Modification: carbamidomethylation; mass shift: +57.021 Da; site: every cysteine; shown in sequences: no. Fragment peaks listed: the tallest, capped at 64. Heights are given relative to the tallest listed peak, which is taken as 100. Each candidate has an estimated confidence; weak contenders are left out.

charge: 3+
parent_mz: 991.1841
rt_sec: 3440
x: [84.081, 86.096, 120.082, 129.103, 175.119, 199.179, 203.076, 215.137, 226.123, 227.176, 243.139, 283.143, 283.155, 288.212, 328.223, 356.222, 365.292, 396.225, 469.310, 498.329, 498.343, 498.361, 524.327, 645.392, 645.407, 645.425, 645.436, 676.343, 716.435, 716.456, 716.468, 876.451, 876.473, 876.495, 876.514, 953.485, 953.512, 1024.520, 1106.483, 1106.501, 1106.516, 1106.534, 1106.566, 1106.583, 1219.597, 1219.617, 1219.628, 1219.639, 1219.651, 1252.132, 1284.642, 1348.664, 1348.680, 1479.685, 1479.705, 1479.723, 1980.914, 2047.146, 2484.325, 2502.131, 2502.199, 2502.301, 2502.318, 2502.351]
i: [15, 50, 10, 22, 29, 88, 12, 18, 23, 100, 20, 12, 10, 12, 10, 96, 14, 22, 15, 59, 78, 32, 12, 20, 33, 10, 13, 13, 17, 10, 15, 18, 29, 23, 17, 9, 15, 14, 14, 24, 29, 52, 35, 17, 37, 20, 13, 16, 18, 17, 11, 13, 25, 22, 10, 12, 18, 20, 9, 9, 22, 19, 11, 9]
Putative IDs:
1. LLEIPQGLKAAEGTAMELDDCAFPLLR	probable
Mods: only the fixed ones; Formula: C131H215N33O41S2; Share of listed intensity explained: 48%; Cleavages seen: 13 of 26; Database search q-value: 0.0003; Organism: Streptomyces globisporus; Measured neutral mass: 2970.530 Da
What each peak is:
  84.081 Imm-K-NH3
  86.096 Imm-L/I
  120.082 Imm-F
  175.119 y1
  199.179 a2
  227.176 b2
  283.143 int PQG
  328.223 a3
  356.222 b3
  396.225 int IPQG
  469.310 b4
  498.343 y4
  645.407 y5
  716.435 y6
  876.473 y7
  953.485 y26+++
  1106.534 y9
  1219.617 y10
  1252.132 y23++
  1348.664 y11
  1479.705 y12

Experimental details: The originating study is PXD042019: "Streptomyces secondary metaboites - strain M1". The sample was taken from Streptomyces globisporus. Sample details: strain: M1 (rhizosphere isolate); material: mycelium (intracellular proteins); time: 3 days; extract: tryptic/Lys-C peptides of TCA-precipitated protein. Cleavage enzyme: trypsin. The spectra were recorded on TripleTOF 5600.